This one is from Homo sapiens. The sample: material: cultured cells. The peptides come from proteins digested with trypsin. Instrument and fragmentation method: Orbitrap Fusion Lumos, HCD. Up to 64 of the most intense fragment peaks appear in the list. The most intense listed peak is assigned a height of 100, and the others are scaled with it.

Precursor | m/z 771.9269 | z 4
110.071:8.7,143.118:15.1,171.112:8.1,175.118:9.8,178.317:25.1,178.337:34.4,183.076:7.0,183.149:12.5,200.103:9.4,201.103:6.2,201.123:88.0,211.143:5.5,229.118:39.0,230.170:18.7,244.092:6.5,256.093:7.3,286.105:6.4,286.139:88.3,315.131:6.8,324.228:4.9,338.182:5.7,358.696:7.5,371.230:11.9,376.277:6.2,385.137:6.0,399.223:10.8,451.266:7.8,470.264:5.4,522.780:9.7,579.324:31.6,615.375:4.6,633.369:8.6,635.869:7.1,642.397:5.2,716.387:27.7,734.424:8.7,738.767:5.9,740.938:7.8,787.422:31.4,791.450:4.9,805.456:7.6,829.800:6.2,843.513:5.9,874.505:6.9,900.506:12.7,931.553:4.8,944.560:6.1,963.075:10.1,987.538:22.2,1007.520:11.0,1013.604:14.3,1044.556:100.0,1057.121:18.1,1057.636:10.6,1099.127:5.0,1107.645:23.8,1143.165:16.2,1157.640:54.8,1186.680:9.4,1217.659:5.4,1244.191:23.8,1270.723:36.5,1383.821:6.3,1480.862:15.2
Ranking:
1) DLGLAQDSATSTK[TMT6plex]SPILLGSLAHQIYR (99%)
PTMs: a TMT 6/10/11-plex tag on K13; Chemical formula: C133[13C]4H227N36[15N]O43; Bonds covered: 24 of 26; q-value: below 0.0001; Protein: 3-hydroxyisobutyrate dehydrogenase, mitochondrial (HIBADH, P31937); Species: Homo sapiens; Neutral mass: 3083.678 Da; Stretches of unproven order: D1-L2, K13-S14
Marked peaks:
- y9, 1044.556
- b3, 286.139
- a2, 201.123
- y10, 1157.640
- b2, 229.118
- y11, 1270.723
- y4, 579.324
- y6, 787.422
- y5, 716.387
- y18++, 1107.645
- y21++, 1244.191
- y8, 987.538
- whole tag, 230.170
- y17++, 1057.121
- y19++, 1143.165
- y13, 1480.862
- internal LG-CO, 143.118
- y16++, 1013.604
- y7, 900.506
- internal PI-CO, 183.149
- a4, 371.230
- b4, 399.223
- y15++, 963.075
- y1, 175.118
- y9++, 522.780
- y20++, 1186.680
- internal AQ, 200.103
- imm. H, 110.071
- internal LG, 171.112
- y13++, 740.938
- y3, 451.266
- y5++, 358.696
- y11++, 635.869
- internal AQD, 315.131
- internal QD, 244.092
- y12, 1383.821
- y21+++, 829.800
- y18+++, 738.767
- y2, 338.182
- internal PI, 211.143
- b5, 470.264
- y15+++, 642.397
- y18-NH3++, 1099.127
- y20+++, 791.450
- internal PIL, 324.228